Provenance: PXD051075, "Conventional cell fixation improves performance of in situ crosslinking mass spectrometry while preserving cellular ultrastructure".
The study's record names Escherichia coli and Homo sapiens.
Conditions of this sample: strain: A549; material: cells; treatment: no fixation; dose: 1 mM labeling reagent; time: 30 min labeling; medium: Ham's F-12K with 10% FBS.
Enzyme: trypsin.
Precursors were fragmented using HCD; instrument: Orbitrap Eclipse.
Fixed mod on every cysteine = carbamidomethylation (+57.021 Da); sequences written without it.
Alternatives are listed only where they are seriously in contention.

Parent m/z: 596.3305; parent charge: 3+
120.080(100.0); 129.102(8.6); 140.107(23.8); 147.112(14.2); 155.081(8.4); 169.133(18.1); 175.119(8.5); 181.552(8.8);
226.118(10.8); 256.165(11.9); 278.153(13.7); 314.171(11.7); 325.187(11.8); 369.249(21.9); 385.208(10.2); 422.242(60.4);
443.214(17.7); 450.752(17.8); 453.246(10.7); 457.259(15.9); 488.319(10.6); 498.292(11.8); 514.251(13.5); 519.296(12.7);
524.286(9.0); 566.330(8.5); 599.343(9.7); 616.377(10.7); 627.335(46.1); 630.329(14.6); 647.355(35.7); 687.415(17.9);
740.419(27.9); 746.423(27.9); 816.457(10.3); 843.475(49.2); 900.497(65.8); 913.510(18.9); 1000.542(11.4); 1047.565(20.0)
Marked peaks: y1+ at 147.112, y2+ at 278.153, y4+ at 519.296, y5+ at 647.355, y6+ at 746.423, y7+ at 843.475, y7++ at 422.242, y8+ at 900.497, y8++ at 450.752, y9+ at 1047.565, y9++ at 524.286, b3+ at 369.249, b4+ at 498.292, b5+ at 627.335, b5++ at 314.171, b6+ at 740.419, y1-H2O+ at 129.102, y5-NH3+ at 630.329, a5+ at 599.343, int(GP) at 155.081, int(AK(prop)) at 256.165, int(PVQ) at 325.187, int(AK(prop)E) at 385.208, int(K(prop)EE) at 443.214, int(PVQQ) at 453.246, int(AK(prop)EE) at 514.251, int(PVQQI) at 566.330, imm F at 120.080
Match: IAK(prop)EEIFGPVQQIMK
Conf.: highly likely, 85%
Other candidates: none found
Modifications: propionylation on K3
Calculated mass: 1785.9699 Da
Bonds covered: 11 of 14
From protein: Aldehyde dehydrogenase 1A1 (ALDH1A1, P00352)
Protein positions: 396-410
Residues the ladder does not order: I1-K3, Q12-I13